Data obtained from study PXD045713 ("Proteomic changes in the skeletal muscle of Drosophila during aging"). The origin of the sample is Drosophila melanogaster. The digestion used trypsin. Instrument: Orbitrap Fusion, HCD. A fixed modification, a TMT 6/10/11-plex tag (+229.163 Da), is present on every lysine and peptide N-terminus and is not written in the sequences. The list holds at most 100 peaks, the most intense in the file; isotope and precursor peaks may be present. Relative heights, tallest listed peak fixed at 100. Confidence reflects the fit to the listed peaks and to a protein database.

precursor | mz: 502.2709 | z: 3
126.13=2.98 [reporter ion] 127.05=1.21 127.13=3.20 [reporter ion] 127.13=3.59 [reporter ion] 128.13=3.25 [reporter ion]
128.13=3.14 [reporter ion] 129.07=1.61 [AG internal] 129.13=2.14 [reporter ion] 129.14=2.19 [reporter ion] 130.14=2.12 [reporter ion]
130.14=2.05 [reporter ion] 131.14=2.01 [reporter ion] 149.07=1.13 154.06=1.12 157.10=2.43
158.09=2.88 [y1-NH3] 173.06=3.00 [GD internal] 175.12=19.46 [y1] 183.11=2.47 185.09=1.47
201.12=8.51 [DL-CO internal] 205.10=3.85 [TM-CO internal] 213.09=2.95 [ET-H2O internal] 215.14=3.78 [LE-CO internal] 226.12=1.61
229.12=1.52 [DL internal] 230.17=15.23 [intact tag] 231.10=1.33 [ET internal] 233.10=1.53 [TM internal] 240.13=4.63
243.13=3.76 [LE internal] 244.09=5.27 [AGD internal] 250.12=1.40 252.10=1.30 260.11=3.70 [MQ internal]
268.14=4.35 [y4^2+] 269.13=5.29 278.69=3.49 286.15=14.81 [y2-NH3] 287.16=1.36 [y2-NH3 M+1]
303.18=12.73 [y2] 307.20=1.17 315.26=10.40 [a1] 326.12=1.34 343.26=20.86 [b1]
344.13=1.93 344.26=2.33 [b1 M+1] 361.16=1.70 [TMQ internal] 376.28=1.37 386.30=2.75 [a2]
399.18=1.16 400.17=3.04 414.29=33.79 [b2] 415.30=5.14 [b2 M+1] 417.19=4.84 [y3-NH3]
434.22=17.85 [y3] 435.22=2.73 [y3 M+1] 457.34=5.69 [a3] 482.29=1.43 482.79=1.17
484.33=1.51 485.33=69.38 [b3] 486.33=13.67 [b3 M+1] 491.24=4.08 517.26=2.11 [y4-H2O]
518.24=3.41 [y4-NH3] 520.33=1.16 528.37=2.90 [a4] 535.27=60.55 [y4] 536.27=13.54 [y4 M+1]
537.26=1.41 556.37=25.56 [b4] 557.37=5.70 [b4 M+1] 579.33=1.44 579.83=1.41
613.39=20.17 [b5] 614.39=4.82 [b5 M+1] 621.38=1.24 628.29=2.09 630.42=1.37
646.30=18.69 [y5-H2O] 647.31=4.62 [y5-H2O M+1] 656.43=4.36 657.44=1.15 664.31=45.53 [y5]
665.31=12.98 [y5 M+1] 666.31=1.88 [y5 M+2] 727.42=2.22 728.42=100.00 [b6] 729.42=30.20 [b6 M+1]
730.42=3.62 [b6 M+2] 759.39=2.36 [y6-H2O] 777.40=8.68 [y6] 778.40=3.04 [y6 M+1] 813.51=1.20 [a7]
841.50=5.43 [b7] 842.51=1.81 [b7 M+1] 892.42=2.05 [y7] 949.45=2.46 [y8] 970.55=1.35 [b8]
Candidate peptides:
  IAAAGDLETMQR	0.99
Mods: only the fixed ones
Monoisotopic mass: 1503.7918 Da
Explained intensity: 92%
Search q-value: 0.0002
Species: Drosophila melanogaster